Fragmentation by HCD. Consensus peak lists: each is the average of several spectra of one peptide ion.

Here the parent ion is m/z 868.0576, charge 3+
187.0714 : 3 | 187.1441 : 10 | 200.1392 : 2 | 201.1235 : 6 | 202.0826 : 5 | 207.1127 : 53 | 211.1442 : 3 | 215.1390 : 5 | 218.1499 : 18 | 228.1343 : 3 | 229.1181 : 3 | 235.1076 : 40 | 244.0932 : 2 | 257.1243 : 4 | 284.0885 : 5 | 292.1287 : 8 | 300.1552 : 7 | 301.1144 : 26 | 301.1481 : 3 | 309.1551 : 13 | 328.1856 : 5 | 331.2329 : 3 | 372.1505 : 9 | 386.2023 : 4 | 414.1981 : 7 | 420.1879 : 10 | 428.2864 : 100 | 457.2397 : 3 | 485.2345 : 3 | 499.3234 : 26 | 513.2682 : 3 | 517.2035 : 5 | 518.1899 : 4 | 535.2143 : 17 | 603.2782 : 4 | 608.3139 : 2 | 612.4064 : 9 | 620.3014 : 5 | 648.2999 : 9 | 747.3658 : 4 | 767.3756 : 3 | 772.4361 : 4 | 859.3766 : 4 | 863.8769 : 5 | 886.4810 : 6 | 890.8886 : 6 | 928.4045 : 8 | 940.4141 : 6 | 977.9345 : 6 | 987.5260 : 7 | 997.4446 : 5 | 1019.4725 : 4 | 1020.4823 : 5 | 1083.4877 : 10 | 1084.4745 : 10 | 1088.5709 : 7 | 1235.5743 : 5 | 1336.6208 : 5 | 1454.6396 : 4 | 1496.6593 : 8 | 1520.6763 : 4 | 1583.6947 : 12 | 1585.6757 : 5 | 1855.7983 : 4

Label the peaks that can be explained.
218.1499 y2 +AK; 331.2329 y3 +L; 428.2864 y4 +P; 499.3234 y5 +A; 612.4064 y6 +L; 772.4361 y7 +C(cam); 886.4810 y8 +N; 987.5260 y9 +T; 1088.5709 y10 +T; 1496.6593 y11 +C(gsh); 1583.6947 y12 +S; 1855.7983 y15 +SNA; 928.4045 y15 2+; 977.9345 y16 2+ +V; 235.1076 b2 +YA; 292.1287 b3 +G; 420.1879 b4 +Q; 535.2143 b5 +D; 648.2999 b6 +I; 747.3658 b7 +V; 1019.4725 b10 +SNA; 200.1392 y2-H2O; 201.1235 y2-NH3; 1083.4877 y18-NH3 2+; 517.2035 b5-H2O; 518.1899 b5-NH3; 207.1127 a2; 620.3014 a6; 202.0826 internal SN; 211.1442 internal PL; 229.1181 internal DI; 244.0932 internal QD; 257.1243 internal AGQ; 301.1144 internal GQD; 301.1481 internal VSN; 328.1856 internal DIV; 372.1505 internal AGQD; 414.1981 internal GQDI

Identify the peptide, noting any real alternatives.
YAGQDIVSNASC(gsh)TTNC(cam)LAPLAK [99%]

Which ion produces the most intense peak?
The ion at m/z 428.2864 is y4, corresponding to the last 4 residues (PLAK), charge 1+.

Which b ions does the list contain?
b2, b3, b4, b5, b6, b7 and b10.

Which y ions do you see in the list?
y2, y3, y4, y5, y6, y7, y8, y9, y10, y11, y12, y15 and y16.